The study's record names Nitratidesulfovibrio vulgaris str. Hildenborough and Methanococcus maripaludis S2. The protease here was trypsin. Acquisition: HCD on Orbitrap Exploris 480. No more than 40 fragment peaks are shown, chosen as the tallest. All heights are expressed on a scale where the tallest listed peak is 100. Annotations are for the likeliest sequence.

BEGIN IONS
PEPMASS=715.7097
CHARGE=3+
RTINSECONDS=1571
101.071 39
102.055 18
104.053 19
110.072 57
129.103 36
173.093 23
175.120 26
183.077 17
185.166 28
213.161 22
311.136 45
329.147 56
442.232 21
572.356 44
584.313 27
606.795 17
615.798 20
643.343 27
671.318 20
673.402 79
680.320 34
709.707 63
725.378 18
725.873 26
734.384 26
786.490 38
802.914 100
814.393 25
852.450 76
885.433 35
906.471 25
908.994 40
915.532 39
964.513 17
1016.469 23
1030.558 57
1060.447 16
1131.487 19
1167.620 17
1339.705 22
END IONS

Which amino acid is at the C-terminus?
R = arginine.

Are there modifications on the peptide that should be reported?
Negative.

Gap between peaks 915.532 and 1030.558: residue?
For a gap of 115.026, the match is aspartate (D), with residue mass 115.027.

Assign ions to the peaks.
y14++ = 802.914; y6 = 673.402; y15++ = 852.450; prec-H2O+++ = 709.707; immonium H = 110.072; y9 = 1030.558; b3 = 329.147; b3-H2O = 311.136; y5 = 572.356; y16++ = 908.994; immonium Q = 101.071; y8 = 915.532; y7 = 786.490; b12++ = 680.320; int. IV-CO = 185.166; y10++ = 584.313; y13++ = 734.384; y1 = 175.120; y13-NH3++ = 725.873; a2 = 173.093; int. IV = 213.161; y12 = 1339.705; b4 = 442.232; b12-H2O++ = 671.318; b11++ = 615.798; a1 = 102.055; y13-H2O++ = 725.378; y17-NH3++ = 964.513; y10 = 1167.620; b2-H2O = 183.077; b11-H2O++ = 606.795

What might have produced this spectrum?
EAQIVHQATHDELTGLLNR
Conf.: firm, 99%
Another precursor seems to contribute: DKGEVESDAEAMANMDHLGK (3+), giving y7 = 814.393; y8 = 885.433; y9 = 1016.469; b10 = 1060.447; b11 = 1131.487